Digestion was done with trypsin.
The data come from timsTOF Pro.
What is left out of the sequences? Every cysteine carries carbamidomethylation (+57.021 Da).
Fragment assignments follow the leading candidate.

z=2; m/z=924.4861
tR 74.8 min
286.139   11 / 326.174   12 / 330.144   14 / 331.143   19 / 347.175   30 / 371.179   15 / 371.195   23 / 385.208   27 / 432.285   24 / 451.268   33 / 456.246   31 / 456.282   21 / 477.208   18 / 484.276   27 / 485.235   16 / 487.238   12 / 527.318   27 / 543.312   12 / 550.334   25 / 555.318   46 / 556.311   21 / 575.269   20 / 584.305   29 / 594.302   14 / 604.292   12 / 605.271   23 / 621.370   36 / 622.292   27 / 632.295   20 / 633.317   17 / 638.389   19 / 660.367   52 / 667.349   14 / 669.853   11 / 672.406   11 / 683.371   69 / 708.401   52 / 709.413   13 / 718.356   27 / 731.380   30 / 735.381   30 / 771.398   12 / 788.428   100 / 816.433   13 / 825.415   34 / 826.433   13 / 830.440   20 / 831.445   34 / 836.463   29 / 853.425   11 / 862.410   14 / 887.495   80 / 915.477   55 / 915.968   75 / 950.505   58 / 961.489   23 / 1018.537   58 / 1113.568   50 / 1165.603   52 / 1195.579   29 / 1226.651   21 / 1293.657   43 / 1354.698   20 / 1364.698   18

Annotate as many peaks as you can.
432.29 (y4), 660.37 (y6), 788.43 (y7), 887.50 (y8), 1018.54 (y9), 1165.60 (y10), 1293.66 (y11), 1364.70 (y12), 825.42 (y15^2), 371.20 (b4), 484.28 (b5), 555.32 (b6), 683.37 (b7), 830.44 (b8), 961.49 (b9), 771.40 (y7-NH3), 456.28 (a5), 527.32 (a6), 915.48 (parent-H2O^2), 915.97 (parent-NH3^2), 286.14 (GDL internal), 385.21 (VGDL internal)

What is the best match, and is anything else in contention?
{"VVGDLAQFMVQNNLTAK": 0.99}